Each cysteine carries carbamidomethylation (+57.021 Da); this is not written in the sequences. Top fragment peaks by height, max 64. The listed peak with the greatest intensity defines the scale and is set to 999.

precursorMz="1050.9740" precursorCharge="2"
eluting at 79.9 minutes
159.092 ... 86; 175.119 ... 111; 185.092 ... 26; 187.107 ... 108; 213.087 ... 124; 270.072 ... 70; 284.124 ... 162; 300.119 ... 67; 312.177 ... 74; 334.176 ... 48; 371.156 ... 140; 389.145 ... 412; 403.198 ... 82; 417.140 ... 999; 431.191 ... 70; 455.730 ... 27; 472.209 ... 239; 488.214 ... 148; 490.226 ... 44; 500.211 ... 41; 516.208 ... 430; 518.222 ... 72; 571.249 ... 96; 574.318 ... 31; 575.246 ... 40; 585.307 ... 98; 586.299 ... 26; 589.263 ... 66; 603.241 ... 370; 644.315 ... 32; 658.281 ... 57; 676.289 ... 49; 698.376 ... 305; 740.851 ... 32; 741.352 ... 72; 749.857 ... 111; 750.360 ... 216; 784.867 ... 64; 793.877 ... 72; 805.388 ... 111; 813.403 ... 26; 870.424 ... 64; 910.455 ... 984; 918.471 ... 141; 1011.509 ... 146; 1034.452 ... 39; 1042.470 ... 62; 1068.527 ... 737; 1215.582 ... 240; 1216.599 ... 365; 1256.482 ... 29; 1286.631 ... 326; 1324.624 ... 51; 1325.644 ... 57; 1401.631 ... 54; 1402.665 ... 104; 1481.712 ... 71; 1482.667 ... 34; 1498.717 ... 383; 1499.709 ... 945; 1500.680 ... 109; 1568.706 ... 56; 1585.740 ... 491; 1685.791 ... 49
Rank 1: DN(-17.03)GFVSPDAFGTPDIICHR, probability 0.70
Neutral mass: 2099.933 Da
Fragment annotation: 175.12 (y1); 185.09 (internal-SP); 187.11 (internal-VS); 213.09 (internal-PD); 270.07 (b3); 284.12 (internal-PDA); 300.12 (internal-SPD); 312.18 (y2); 334.18 (internal-FVS); 371.16 (internal-SPDA); 389.15 (a4); 403.20 (internal-FGTP); 417.14 (b4); 431.19 (internal-PDAF); 472.21 (y3); 488.21 (a5); 516.21 (b5); 575.25 (a6); 589.26 (internal-PDAFGT); 603.24 (b6); 698.38 (y5); 740.85 (y13-H2O++); 741.35 (y13-NH3++); 749.86 (y13++); 784.87 (y14-NH3++); 813.40 (y6); 910.46 (y7); 1011.51 (y8); 1042.47 (prec-NH3++); 1068.53 (y9); 1215.58 (y10); 1286.63 (y11); 1498.72 (y13); 1568.71 (y14-NH3); 1585.74 (y14)

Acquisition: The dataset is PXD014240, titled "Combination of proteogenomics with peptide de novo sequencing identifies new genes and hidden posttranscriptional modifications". The sample was obtained from Sordaria macrospora. Sample details: strain: R19027 (wild type); genotype: wild type; genome: PRJNA391581; material: mycelium; time: 7 days; medium: BMM liquid medium; method: trypsin digestion, pH 8. Digestion of the proteins employed trypsin.